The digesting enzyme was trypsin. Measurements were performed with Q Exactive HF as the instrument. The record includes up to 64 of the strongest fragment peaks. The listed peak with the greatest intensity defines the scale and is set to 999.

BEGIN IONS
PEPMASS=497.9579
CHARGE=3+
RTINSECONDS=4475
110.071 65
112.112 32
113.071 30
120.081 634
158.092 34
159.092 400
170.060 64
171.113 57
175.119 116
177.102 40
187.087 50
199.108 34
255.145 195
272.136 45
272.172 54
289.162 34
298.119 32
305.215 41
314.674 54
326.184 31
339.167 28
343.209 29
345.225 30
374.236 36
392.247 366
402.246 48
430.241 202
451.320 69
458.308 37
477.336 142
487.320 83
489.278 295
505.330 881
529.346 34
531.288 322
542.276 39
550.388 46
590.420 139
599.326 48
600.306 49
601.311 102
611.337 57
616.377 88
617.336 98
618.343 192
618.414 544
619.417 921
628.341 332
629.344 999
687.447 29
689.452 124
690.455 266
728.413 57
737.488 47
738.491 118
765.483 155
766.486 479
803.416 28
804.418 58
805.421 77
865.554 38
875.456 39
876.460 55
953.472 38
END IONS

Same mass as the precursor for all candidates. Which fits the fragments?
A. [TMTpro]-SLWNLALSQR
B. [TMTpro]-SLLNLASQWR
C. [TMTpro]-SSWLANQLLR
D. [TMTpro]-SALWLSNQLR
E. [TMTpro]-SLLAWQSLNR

E; [TMTpro]-SLLAWQSLNR.

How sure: near certain
Assignments: 175.119 y1, 289.162 y2, 402.246 y3, 489.278 y4, 617.336 y5, 803.416 y6, 392.247 b1, 505.330 b2, 618.414 b3, 689.452 b4, 158.092 y1-NH3, 272.136 y2-NH3, 599.326 y5-H2O, 600.306 y5-NH3, 487.320 b2-H2O, 477.336 a2, 590.420 a3, 159.092 imm. W, 305.215 tag ion